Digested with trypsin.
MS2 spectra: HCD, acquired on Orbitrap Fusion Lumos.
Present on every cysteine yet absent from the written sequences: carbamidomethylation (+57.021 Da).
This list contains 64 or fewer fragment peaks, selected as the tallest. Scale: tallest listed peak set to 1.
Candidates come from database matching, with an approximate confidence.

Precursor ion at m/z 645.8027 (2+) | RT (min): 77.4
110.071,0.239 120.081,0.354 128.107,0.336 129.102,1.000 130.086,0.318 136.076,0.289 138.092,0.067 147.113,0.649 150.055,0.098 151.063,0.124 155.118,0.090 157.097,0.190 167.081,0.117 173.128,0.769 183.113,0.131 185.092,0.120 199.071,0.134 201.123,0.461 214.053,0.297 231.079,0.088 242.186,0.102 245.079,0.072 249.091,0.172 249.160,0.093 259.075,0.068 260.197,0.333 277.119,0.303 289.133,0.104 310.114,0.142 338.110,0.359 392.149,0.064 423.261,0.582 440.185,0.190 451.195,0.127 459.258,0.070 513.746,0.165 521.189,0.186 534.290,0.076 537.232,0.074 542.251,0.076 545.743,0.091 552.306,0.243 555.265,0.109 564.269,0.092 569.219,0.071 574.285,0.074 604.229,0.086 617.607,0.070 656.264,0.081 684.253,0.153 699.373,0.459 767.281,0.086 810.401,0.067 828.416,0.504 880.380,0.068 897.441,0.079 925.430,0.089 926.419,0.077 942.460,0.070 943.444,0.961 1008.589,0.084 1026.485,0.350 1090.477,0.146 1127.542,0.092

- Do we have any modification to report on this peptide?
  Yes. Present: oxidation on M3 and deamidation on N4.

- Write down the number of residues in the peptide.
  10 amino acid residues.

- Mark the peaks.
  129.10 [y1-H2O], 943.44 [y7], 173.13 [a2], 147.11 [y1], 423.26 [y3], 828.42 [y6], 201.12 [b2], 699.37 [y5], 120.08 [imm F], 1026.49 [y8-CH4SO], 260.20 [y2], 130.09 [y1-NH3], 277.12 [internal EF], 136.08 [imm Y], 552.31 [y4], 440.19 [internal FEY], 521.19 [internal N[+0.9840]EFE], 249.09 [internal TM[+15.9949]], 513.75 [y8-CH4SO++], 1090.48 [y8], 183.11 [b2-H2O], 242.19 [y2-H2O], 545.74 [y8++], 925.43 [y7-H2O], 231.08 [internal TM[+15.9949]-H2O], 926.42 [y7-NH3], 534.29 [y4-H2O], 537.23 [y8-NH3++], 245.08 [internal N[+0.9840]E], 810.40 [y6-H2O], 392.15 [internal N[+0.9840]EF]

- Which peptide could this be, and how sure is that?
  VTM[+15.9949]N[+0.9840]EFEYLK
Confidence: 0.99